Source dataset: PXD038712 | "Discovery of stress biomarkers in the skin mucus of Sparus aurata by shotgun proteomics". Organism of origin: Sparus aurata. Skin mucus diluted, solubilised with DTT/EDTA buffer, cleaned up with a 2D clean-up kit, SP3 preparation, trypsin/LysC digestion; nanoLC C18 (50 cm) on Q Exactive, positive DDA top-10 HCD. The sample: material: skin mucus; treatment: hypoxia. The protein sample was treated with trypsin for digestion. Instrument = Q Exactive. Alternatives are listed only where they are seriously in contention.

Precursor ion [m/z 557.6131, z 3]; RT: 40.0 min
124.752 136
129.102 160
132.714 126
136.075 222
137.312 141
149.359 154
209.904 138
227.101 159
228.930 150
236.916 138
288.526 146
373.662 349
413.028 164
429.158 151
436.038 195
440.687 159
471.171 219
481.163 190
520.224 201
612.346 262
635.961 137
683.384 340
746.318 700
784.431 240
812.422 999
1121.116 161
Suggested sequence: LRVENAELPEDEEK (confidence 0.90)
Elemental formula: C70H115N19O28
Calculated monoisotopic mass: 1669.8159 Da
Mass error: +0.9 ppm
Intensity explained: 59%
Observed mass: 1669.817 Da
Annotation: 520.224: y4+, 746.318: y6+, 373.662: y6++, 612.346: b5+, 683.384: b6+, 812.422: b7+, 129.102: y1-H2O+, 784.431: a7+, 227.101: internal PE, 471.171: internal PEDE